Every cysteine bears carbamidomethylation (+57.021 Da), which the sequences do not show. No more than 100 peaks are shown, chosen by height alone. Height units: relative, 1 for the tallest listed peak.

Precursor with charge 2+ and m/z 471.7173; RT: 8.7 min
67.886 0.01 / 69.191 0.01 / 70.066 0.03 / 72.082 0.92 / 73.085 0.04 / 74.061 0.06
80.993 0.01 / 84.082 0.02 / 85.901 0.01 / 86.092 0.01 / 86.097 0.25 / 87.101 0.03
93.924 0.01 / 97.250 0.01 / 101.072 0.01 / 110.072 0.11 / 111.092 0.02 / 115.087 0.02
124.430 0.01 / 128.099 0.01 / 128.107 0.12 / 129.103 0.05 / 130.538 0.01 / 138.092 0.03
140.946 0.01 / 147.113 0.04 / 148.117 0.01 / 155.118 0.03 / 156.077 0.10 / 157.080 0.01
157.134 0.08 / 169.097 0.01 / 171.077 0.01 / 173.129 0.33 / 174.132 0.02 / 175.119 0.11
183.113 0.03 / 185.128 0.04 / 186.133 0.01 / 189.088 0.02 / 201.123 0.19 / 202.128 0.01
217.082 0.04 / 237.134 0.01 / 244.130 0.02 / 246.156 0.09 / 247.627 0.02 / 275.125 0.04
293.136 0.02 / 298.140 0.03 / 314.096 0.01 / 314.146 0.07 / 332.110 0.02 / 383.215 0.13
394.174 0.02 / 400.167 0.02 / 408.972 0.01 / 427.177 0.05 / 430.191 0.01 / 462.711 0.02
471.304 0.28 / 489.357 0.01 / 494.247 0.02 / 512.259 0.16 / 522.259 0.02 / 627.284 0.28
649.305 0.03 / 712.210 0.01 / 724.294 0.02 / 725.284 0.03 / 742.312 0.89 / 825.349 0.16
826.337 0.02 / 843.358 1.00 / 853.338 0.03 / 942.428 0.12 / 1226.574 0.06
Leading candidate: VTDDEHAR (very high)
Chemical formula: C37H59N13O16
Matched intensity: 74%
Cleavages seen: 7 of 7
Neutral mass: 941.420 Da
Residues whose order the peaks leave open: none
Marked peaks: 72.082 (imm(V)), 73.085 (imm(V) iso1), 74.061 (imm(T)), 110.072 (imm(H)), 173.129 (a2), 174.132 (a2 iso1), 175.119 (y1), 183.113 (b2-H2O), 189.088 (int TD-CO), 201.123 (b2), 202.128 (b2 iso1), 217.082 (int TD), 246.156 (y2), 247.627 (y4-H2O²⁺), 298.140 (b3-H2O), 314.096 (int TDD-H2O), 314.146 (y5²⁺), 332.110 (int TDD), 383.215 (y3), 462.711 (parent-H2O²⁺), 494.247 (y4-H2O), 512.259 (y4), 627.284 (y5), 725.284 (y6-NH3), 742.312 (y6), 825.349 (y7-H2O), 826.337 (y7-NH3), 843.358 (y7), 942.428 (parent)

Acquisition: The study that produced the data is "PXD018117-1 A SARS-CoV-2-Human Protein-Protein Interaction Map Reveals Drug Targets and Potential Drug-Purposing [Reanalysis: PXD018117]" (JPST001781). Tagged SARS-CoV-2 proteins expressed in human cells, affinity purified with interacting host proteins, digested and analysed by LC-MS/MS on a Q Exactive Plus; results processed with MaxQuant. Proteolysis: trypsin. The instrument was Q Exactive Plus.